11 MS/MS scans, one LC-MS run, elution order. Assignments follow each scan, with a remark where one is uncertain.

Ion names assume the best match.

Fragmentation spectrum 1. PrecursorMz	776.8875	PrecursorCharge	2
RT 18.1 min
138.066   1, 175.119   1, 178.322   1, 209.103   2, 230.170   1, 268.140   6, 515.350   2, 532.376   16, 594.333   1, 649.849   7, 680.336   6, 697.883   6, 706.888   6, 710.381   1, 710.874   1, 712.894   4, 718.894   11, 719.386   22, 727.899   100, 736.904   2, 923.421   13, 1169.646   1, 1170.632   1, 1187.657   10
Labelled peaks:
m/z 175.119: y1+ +R
m/z 532.376: y2+ +K(tmt)
m/z 1187.657: y8+
m/z 594.333: y8++
m/z 515.350: y2-NH3+
m/z 1169.646: y8-H2O+
m/z 1170.632: y8-NH3+
m/z 268.140: b2-H3PO4+
m/z 680.336: b6-H3PO4+
m/z 923.421: b8-H3PO4+
m/z 727.899: p-H3PO4++
m/z 230.170: tag ion
Putative peptide: (ac)-S(ph)RPLSDQDK(tmt)R (fairly high)

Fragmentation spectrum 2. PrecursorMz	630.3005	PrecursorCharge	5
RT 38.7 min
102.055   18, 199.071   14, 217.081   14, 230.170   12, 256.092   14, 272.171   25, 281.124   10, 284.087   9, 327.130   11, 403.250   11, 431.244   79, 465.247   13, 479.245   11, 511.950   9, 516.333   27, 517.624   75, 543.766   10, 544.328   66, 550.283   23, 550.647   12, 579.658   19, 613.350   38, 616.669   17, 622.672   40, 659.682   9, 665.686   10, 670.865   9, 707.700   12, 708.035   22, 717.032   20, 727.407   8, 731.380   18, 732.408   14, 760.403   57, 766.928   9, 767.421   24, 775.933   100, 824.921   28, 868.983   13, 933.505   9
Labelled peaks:
m/z 272.171: y2+ +PR
m/z 824.921: y12++
m/z 550.283: y12+++
m/z 431.244: b3+ +(tmt)-GGS
m/z 544.328: b4+ +I
m/z 760.403: b6+ +SE
m/z 670.865: y10-H3PO4++
m/z 727.407: y11-H3PO4++
m/z 775.933: y12-H3PO4++
m/z 868.983: y14-H3PO4++
m/z 933.505: y15-H3PO4++
m/z 613.350: b5-H2O+
m/z 403.250: a3+
m/z 516.333: a4+
m/z 732.408: a6+
m/z 199.071: SE-H2O internal
m/z 217.081: SE internal
m/z 102.055: E immonium
m/z 230.170: tag ion
Putative peptide: (tmt)-GGSISEAS(ph)GEESVPLGDRGS(ph)QEK(tmt)PR (medium); else (tmt)-GGSIS(ph)EASGEESVPLGDRGS(ph)QEK(tmt)PR (very low)
Positional isomers that this scan does not fully resolve.

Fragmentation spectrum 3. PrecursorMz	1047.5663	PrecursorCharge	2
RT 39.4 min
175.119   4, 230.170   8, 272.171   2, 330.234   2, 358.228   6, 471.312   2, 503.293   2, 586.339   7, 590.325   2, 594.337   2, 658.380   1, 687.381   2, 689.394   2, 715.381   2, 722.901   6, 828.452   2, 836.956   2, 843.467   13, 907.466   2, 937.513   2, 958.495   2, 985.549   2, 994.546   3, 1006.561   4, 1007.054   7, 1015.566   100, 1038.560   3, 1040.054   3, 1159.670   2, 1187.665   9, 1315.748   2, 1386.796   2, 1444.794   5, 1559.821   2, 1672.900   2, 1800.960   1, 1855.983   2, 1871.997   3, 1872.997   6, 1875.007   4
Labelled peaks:
m/z 175.119: y1+ +R
m/z 503.293: y4+ +QLS
m/z 590.325: y5+ +S
m/z 689.394: y6+ +V
m/z 907.466: y8+ +AM(ox)
m/z 358.228: b1+ +(tmt)-Q
m/z 471.312: b2+ +L
m/z 586.339: b3+ +D
m/z 715.381: b4+ +E
m/z 1187.665: b6+ +K(tmt)D
m/z 843.467: y8-CH4SO+
m/z 958.495: y9-CH4SO+
m/z 1315.748: y10-CH4SO+
m/z 1444.794: y11-CH4SO+
m/z 1559.821: y12-CH4SO+
m/z 1672.900: y13-CH4SO+
m/z 330.234: a1+
m/z 1159.670: a6+
m/z 1015.566: p-CH4SO++
m/z 1038.560: p-H2O++
m/z 230.170: tag ion
Putative peptide: (tmt)-QLDEK(tmt)DAM(ox)VSQLSR (high)

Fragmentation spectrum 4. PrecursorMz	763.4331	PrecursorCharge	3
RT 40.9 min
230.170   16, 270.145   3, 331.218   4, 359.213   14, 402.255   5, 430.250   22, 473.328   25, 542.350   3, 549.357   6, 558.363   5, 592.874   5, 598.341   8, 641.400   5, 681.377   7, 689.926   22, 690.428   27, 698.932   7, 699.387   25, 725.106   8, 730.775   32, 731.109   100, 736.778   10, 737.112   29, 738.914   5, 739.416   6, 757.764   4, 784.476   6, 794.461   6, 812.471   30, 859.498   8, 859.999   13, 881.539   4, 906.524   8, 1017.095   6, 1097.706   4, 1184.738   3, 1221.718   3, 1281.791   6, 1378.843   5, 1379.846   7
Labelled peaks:
m/z 473.328: y2+ +PK(tmt)
m/z 738.914: y9++
m/z 359.213: b1+ +(tmt)-E
m/z 430.250: b2+ +A
m/z 598.341: b4+ +PA
m/z 699.387: b5+ +T
m/z 812.471: b6+ +L
m/z 542.350: y3-H3PO4+
m/z 1097.706: y6-H3PO4+
m/z 549.357: y6-H3PO4++
m/z 1184.738: y7-H3PO4+
m/z 592.874: y7-H3PO4++
m/z 1281.791: y8-H3PO4+
m/z 641.400: y8-H3PO4++
m/z 1378.843: y9-H3PO4+
m/z 689.926: y9-H3PO4++
m/z 681.377: b5-H2O+
m/z 794.461: b6-H2O+
m/z 859.498: b13-H3PO4++
m/z 331.218: a1+
m/z 402.255: a2+
m/z 784.476: a6+
m/z 730.775: p-H3PO4+++
m/z 757.764: p-NH3+++
m/z 270.145: PAT internal
m/z 230.170: tag ion
m/z 690.428: y9-H3PO4++ isotope
m/z 739.416: y9++ isotope
m/z 859.999: b13-H3PO4++ isotope
m/z 1379.846: y9-H3PO4+ isotope
Putative peptide: (tmt)-EAPATLPPSPTK(tmt)S(ph)PK(tmt) (medium); else (tmt)-EAPATLPPS(ph)PTK(tmt)SPK(tmt) (very low)
Positional isomers that this scan does not fully resolve.

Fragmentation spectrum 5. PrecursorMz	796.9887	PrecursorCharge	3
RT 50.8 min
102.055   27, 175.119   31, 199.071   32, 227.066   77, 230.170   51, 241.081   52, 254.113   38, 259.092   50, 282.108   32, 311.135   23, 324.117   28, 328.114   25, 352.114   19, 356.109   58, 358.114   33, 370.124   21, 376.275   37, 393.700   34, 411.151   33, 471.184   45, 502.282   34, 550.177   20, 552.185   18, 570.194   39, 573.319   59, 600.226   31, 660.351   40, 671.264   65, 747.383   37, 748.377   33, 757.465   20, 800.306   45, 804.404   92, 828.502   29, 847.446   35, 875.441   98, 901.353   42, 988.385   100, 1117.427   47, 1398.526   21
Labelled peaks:
m/z 175.119: y1+ +R
m/z 324.117: y2+ +C(mmts)
m/z 471.184: y3+ +F
m/z 600.226: y4+ +E
m/z 671.264: y5+ +A
m/z 800.306: y6+ +E
m/z 901.353: y7+ +T
m/z 988.385: y8+ +S
m/z 1117.427: y9+ +E
m/z 502.282: b3+ +(tmt)-NTG
m/z 573.319: b4+ +A
m/z 660.351: b5+ +S
m/z 747.383: b6+ +S
m/z 804.404: b7+ +G
m/z 875.441: b8+ +A
m/z 847.446: a8+
m/z 241.081: EE-H2O internal
m/z 259.092: EE internal
m/z 102.055: E immonium
m/z 230.170: tag ion
Putative peptide: (tmt)-NTGASSGATS(ph)EESTEAEFC(mmts)R (medium); else (tmt)-NTGASSGAT(ph)SEESTEAEFC(mmts)R (very low)
Positional isomers that this scan does not fully resolve.

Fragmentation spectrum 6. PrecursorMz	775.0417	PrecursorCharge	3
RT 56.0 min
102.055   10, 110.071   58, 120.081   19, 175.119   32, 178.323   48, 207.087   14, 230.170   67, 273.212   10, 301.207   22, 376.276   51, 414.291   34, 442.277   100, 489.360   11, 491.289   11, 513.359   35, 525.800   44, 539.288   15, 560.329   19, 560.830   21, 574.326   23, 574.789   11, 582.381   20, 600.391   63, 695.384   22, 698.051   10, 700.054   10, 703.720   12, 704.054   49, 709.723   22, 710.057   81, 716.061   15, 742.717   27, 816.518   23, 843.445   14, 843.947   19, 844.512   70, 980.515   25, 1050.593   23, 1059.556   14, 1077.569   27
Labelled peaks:
m/z 175.119: y1+ +R
m/z 442.277: y4+ +PGI
m/z 301.207: b1+ +(tmt)-A
m/z 414.291: b2+ +I
m/z 513.359: b3+ +V
m/z 600.391: b4+ +S
m/z 844.512: b6+ +PF
m/z 491.289: b7++ +H
m/z 574.789: b8++ +S(ph)
m/z 695.384: y7-H3PO4+
m/z 980.515: y10-H3PO4+
m/z 1077.569: y11-H3PO4+
m/z 539.288: y11-H3PO4++
m/z 582.381: b4-H2O+
m/z 1050.593: b8-H3PO4+
m/z 525.800: b8-H3PO4++
m/z 574.326: b9-H3PO4++
m/z 273.212: a1+
m/z 816.518: a6+
m/z 110.071: H immonium
m/z 120.081: F immonium
m/z 230.170: tag ion
Putative peptide: (tmt)-AIVSPFHS(ph)PPSTPSS(ph)PGIR (medium); else (tmt)-AIVSPFHS(ph)PPSTPS(ph)SPGIR (very low)
Positional isomers that this scan does not fully resolve.

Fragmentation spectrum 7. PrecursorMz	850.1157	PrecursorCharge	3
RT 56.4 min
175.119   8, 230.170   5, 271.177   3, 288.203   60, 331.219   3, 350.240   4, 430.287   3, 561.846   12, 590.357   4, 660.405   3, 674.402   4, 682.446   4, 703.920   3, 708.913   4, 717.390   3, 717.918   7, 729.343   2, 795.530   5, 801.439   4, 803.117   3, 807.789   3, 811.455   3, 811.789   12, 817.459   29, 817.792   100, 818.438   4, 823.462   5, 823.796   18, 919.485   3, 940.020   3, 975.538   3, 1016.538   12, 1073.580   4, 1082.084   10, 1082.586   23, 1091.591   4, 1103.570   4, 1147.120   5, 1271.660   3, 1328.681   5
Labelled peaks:
m/z 175.119: y1+ +R
m/z 288.203: y2+ +I
m/z 717.390: y7+
m/z 818.438: y8+ +T
m/z 919.485: y9+ +T
m/z 1016.538: y10+ +P
m/z 1103.570: y11+ +S
m/z 1271.660: y13+ +PA
m/z 1328.681: y14+ +G
m/z 331.219: b1+ +(tmt)-T
m/z 430.287: b2+ +V
m/z 350.240: b4++ +IR
m/z 271.177: y2-NH3+
m/z 682.446: b4-NH3+
m/z 795.530: b5-NH3+
m/z 561.846: b9-H3PO4++
m/z 590.357: b10-H3PO4++
m/z 674.402: b12-H3PO4++
m/z 717.918: b13-H3PO4++
m/z 1082.084: b21-H3PO4++
m/z 817.459: p-H3PO4+++
m/z 230.170: tag ion
m/z 1082.586: b21-H3PO4++ isotope
Putative peptide: (tmt)-TVIRLPSGS(ph)GPASPTTGSAVDIR (low); else (tmt)-TVIRLPS(ph)GSGPASPTTGSAVDIR (low)
Positional isomers that this scan does not fully resolve.

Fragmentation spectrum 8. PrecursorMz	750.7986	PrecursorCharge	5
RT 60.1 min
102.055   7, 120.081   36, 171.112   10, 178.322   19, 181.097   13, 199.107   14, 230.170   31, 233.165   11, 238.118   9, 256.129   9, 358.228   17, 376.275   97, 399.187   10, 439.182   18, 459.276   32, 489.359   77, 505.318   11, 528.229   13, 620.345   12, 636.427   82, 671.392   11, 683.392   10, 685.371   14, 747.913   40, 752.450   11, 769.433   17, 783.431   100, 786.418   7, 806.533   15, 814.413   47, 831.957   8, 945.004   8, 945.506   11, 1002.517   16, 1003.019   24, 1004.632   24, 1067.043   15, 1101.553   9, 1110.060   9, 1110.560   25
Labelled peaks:
m/z 376.275: y1+ +K(tmt)
m/z 489.359: y2+ +L
m/z 636.427: y3+ +F
m/z 806.533: y5+ +GI
m/z 1004.632: y7+ +PT
m/z 358.228: b1+ +(tmt)-Q
m/z 459.276: b2+ +T
m/z 685.371: b4+ +PE
m/z 814.413: b5+ +E
m/z 683.392: b8++ +PPK(tmt)
m/z 747.913: b9++ +E
m/z 783.431: b10++ +A
m/z 831.957: b11++ +P
m/z 945.004: b13++ +PE
m/z 1002.517: b14++ +D
m/z 1110.060: b16++ +QS
m/z 1101.553: b16-NH3++
m/z 786.418: a5+
m/z 171.112: GI internal
m/z 181.097: TP-H2O internal
m/z 199.107: TP internal
m/z 238.118: PTG-H2O internal
m/z 256.129: PTG internal
m/z 399.187: PTAE internal
m/z 439.182: PPED internal
m/z 528.229: PTAEE internal
m/z 752.450: PPK(tmt)EA internal
m/z 102.055: E immonium
m/z 120.081: F immonium
m/z 230.170: tag ion
m/z 945.506: b13++ isotope
m/z 1003.019: b14++ isotope
Putative peptide: (tmt)-QTPEEPPK(tmt)EAPPEDQSPTAEEPTGIFLK(tmt) (high)

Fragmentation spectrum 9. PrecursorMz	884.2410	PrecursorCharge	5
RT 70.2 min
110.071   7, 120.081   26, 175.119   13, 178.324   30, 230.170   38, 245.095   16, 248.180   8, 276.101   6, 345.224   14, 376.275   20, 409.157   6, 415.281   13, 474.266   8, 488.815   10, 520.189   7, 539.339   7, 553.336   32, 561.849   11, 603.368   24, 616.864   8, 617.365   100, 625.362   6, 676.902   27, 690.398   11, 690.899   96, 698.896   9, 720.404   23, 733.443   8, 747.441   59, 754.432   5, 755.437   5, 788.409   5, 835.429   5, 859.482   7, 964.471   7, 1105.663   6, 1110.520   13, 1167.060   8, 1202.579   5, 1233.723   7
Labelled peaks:
m/z 175.119: y1+ +R
m/z 345.224: y3+ +GL
m/z 474.266: y4+ +E
m/z 720.404: y6+ +FV
m/z 835.429: y7+ +D
m/z 964.471: y8+ +E
m/z 415.281: b3++ +(tmt)-K(tmt)IE
m/z 488.815: b4++ +F
m/z 1105.663: b5+ +E
m/z 553.336: b5++
m/z 1233.723: b6+ +Q
m/z 617.365: b6++
m/z 690.899: b7++ +F
m/z 747.441: b8++ +L
m/z 245.095: PM(ox) internal
m/z 120.081: F immonium
m/z 230.170: tag ion
Putative peptide: (tmt)-K(tmt)IEFEQFLPM(ox)MQAISNNK(tmt)DQGGY(ph)EDFVEGLR (low); else (tmt)-K(tmt)IEFEQFLPM(ox)MQAIS(ph)NNK(tmt)DQGGYEDFVEGLR (very low); else (tmt)-K(tmt)IEFEQFLPMM(ox)QAIS(ph)NNK(tmt)DQGGYEDFVEGLR (very low)
Positional isomers that this scan does not fully resolve.

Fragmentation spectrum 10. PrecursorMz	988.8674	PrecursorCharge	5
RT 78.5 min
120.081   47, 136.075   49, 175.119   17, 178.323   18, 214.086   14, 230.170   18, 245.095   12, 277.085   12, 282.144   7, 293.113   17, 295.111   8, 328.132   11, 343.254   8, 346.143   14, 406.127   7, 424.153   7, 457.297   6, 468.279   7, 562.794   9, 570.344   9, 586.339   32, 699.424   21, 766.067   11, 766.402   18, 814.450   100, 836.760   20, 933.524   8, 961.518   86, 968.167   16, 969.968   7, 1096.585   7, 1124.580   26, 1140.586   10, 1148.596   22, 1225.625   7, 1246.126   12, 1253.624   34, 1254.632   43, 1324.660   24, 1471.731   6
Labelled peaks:
m/z 175.119: y1+ +R
m/z 468.279: y3+ +HR
m/z 343.254: b1+ +(tmt)-L
m/z 457.297: b2+ +N
m/z 586.339: b3+ +E
m/z 699.424: b4+ +I
m/z 814.450: b5+ +D
m/z 961.518: b6+ +F
m/z 1124.580: b7+ +Y
m/z 1253.624: b8+ +E
m/z 1324.660: b9+ +A
m/z 1471.731: b10+ +F
m/z 1140.586: y9-H3PO4+
m/z 969.968: y16-H3PO4++
m/z 1148.596: y17-H3PO4++
m/z 1254.632: y19-H3PO4++
m/z 933.524: a6+
m/z 1096.585: a7+
m/z 1225.625: a8+
m/z 245.095: PM(ox) internal
m/z 277.085: M(ox)E internal
m/z 293.113: YE internal
m/z 295.111: FM(ox) internal
m/z 328.132: PM(ox)T-H2O internal
m/z 346.143: PM(ox)T internal
m/z 406.127: M(ox)EE internal
m/z 424.153: FM(ox)E internal
m/z 570.344: PDK(tmt) internal
m/z 120.081: F immonium
m/z 136.075: Y immonium
m/z 230.170: tag ion
Putative peptide: (tmt)-LNEIDFYEAFM(ox)EEPM(ox)TIPDK(tmt)PNSEEEIVS(ph)FVEEHRR (medium); else (tmt)-LNEIDFYEAFM(ox)EEPM(ox)TIPDK(tmt)PNS(ph)EEEIVSFVEEHRR (very low)
Positional isomers that this scan does not fully resolve.

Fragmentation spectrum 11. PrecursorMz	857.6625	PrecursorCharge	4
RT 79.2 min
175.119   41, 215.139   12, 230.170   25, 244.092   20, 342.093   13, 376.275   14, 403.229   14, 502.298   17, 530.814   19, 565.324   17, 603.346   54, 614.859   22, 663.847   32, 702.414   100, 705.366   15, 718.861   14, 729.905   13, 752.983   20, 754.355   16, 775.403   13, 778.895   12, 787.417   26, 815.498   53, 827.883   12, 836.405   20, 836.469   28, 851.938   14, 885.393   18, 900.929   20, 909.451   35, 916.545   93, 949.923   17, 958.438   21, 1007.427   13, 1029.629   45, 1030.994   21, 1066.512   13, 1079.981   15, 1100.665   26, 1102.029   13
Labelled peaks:
m/z 175.119: y1+ +R
m/z 403.229: y3+ +LD
m/z 502.298: y4+ +V
m/z 603.346: y5+ +T
m/z 702.414: y6+ +V
m/z 815.498: y7+ +I
m/z 916.545: y8+ +T
m/z 1029.629: y9+ +L
m/z 1100.665: y10+ +A
m/z 827.883: b11++
m/z 885.393: b12++ +D
m/z 949.923: b13++ +E
m/z 1007.427: b14++ +D
m/z 752.983: b16+++ +QD
m/z 530.814: b7-H3PO4++
m/z 663.847: b9-H3PO4++
m/z 754.355: b10-H2O++
m/z 778.895: b11-H3PO4++
m/z 836.405: b12-H3PO4++
m/z 900.929: b13-H3PO4++
m/z 958.438: b14-H3PO4++
m/z 1079.981: b16-H3PO4++
m/z 215.139: LT internal
m/z 244.092: DQ internal
m/z 230.170: tag ion
Putative peptide: (tmt)-IHQNRLS(ph)S(ph)VTEDEDQDAALTIVTVLDR (fairly high); else (tmt)-IHQNRLS(ph)SVT(ph)EDEDQDAALTIVTVLDR (very low)
Positional isomers that this scan does not fully resolve.

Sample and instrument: The sample material stems from Mus musculus. The study asks how the natural compound Corylin delays aging in mice, using proteome, phosphoproteome and lysine acetylome profiling of quadriceps, kidney and liver from male and female mice. Young, aged, and aged Corylin-treated mice are compared, with samples multiplexed by TMT 10-plex labeling alongside a pooled reference channel. These runs are the phosphoproteome part. Conditions of this sample: strain: C57BL/6J; material: quadriceps muscle; extract: TiO2 phosphopeptide enrichment (acetyl-lysine flow-through); sex: female; mixed groups: young, aged, aged + Corylin, pooled reference. The protease used was trypsin. The instrument in this experiment was Orbitrap Fusion Lumos.